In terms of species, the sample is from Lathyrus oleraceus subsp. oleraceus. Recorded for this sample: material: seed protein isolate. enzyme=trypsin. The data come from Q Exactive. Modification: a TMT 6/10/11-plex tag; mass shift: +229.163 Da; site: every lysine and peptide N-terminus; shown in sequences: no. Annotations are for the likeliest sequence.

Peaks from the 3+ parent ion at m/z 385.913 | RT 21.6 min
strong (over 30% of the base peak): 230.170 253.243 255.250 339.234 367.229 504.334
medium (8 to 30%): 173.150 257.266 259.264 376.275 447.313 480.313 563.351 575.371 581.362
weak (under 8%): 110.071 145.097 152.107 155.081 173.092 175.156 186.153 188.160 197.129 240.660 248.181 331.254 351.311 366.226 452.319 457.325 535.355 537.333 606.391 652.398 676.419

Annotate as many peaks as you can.
ion	m/z
immonium H	110.071
int TA-CO	145.097
int TA-H2O	155.081
int TA	173.092
intact tag	230.170
b2++	240.660
a1	339.234
b1	367.229
y1	376.275
y2	447.313
a2	452.319
b2	480.313
y3	504.334
b3-H2O	563.351
y4	575.371
b3	581.362
b4	652.398
y5	676.419

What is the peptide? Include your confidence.
HITAGAK
Certainty: 99%

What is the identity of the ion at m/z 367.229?
m/z 367.229 is b1: the first residue (H), charge 1+.